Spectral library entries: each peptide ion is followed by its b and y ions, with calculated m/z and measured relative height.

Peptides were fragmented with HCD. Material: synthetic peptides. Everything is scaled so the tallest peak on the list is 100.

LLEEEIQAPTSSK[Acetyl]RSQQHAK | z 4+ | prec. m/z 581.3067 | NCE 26
147.113|3% [y1], 227.175|5% [b2], 466.248|41% [y12^3], 485.261|1% [b4], 489.927|5% [y13^3], 556.302|1% [y9^2], 599.818|7% [y10^2], 614.303|16% [b5], 650.342|8% [y11^2], 698.868|100% [y12^2]
727.387|11% [b6], 734.387|40% [y13^2], 734.880|21% [b13^2], 798.416|10% [y14^2], 854.958|1% [y15^2], 855.446|8% [b7], 919.479|3% [y16^2], 926.483|2% [b8], 1048.522|1% [y18^2]

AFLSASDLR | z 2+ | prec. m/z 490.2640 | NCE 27
175.119|2% [y1], 219.113|78% [b2], 288.203|31% [y2], 332.197|11% [b3], 381.211|10% [y7^2], 403.230|3% [y3], 419.229|4% [b4], 454.745|2% [y8^2], 490.262|21% [y4], 561.299|28% [y5]
648.331|100% [y6], 761.415|70% [y7]

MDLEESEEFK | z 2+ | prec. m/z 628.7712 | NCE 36
147.113|19% [y1], 247.075|100% [b2], 294.181|50% [y2], 360.159|12% [b3], 423.224|18% [y3], 489.201|2% [b4], 552.266|11% [y4], 639.298|35% [y5], 768.341|34% [y6], 897.384|37% [y7]
1010.468|25% [y8], 1125.495|22% [y9]

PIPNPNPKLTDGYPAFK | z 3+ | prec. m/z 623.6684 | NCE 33
147.113|20% [y1], 211.144|63% [b2], 294.181|42% [y2], 365.218|6% [y3], 422.240|2% [b4], 462.271|88% [y4], 570.308|4% [y10^2], 618.835|47% [y11^2], 625.334|6% [y5], 633.336|2% [b6]
675.856|9% [y12^2], 682.356|33% [y6], 724.383|100% [y13^2], 781.404|23% [y14^2], 797.383|13% [y7], 829.930|81% [y15^2], 886.473|3% [y16^2], 898.430|29% [y8], 1011.515|28% [y9], 1139.609|4% [y10]
1236.662|40% [y11], 1350.705|3% [y12], 1447.758|11% [y13]

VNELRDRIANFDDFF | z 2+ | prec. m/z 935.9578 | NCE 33
166.086|2% [y1], 214.119|5% [b2], 313.155|5% [y2], 343.161|4% [b3], 442.241|3% [b7^2], 534.301|1% [b9^2], 591.323|4% [b10^2], 612.346|3% [b5], 664.857|2% [b11^2], 722.371|60% [b12^2]
727.373|12% [b6], 764.881|14% [y12^2], 779.884|100% [b13^2], 829.402|1% [y13^2], 853.418|5% [b14^2], 883.474|1% [b7], 1144.542|6% [y9], 1259.569|2% [y10]

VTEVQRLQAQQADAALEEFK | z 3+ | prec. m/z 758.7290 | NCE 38
147.113|56% [y1], 201.123|70% [b2], 294.181|100% [y2], 330.166|26% [b3], 423.224|30% [y3], 513.291|8% [b9^2], 552.266|49% [y4], 665.350|41% [y5], 713.394|24% [b6], 736.388|41% [y6]
807.425|48% [y7], 826.478|22% [b7], 922.452|31% [y8], 954.537|42% [b8], 973.010|4% [y17^2], 993.489|37% [y9], 1025.574|25% [b9], 1037.532|7% [y18^2], 1121.547|13% [y10], 1153.632|26% [b10]

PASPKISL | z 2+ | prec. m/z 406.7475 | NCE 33
132.102|20% [y1], 169.097|35% [b2], 219.134|21% [y2], 241.142|1% [b5^2], 256.129|17% [b3], 279.186|15% [y5^2], 297.684|5% [b6^2], 332.218|5% [y3], 353.182|1% [b4], 460.313|16% [y4]
481.277|4% [b5], 557.366|100% [y5], 594.361|8% [b6], 681.393|5% [b7]

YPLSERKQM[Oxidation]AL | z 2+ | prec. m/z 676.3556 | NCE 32
132.102|2% [y1], 203.139|2% [y2], 261.123|27% [b2], 350.174|5% [y3], 374.207|8% [b3], 461.239|3% [b4], 489.755|5% [y8^2], 501.772|5% [b8^2], 546.298|7% [y9^2], 575.290|15% [b9^2]
594.824|100% [y10^2], 610.808|12% [b10^2], 746.383|3% [b6], 762.429|8% [y6], 874.478|9% [b7], 891.472|7% [y7], 978.504|35% [y8], 1002.537|9% [b8], 1091.588|32% [y9], 1188.641|9% [y10]

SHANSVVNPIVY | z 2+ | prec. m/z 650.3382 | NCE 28
182.081|15% [y1], 225.098|2% [b2], 281.150|22% [y2], 298.643|1% [b6^2], 348.177|5% [b7^2], 405.199|36% [b8^2], 410.178|2% [b4], 453.725|56% [b9^2], 491.286|5% [y4], 497.210|3% [b5]
510.267|11% [b10^2], 559.801|4% [b11^2], 596.279|14% [b6], 695.347|20% [b7], 809.390|100% [b8], 906.443|4% [b9], 1019.527|32% [b10]

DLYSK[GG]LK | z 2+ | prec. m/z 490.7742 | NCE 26
147.113|4% [y1], 229.118|29% [b2], 260.197|5% [y2], 376.719|16% [y5^2], 392.182|4% [b3], 433.261|2% [y6^2], 479.214|1% [b4], 502.335|8% [y3], 589.367|49% [y4], 752.430|100% [y5]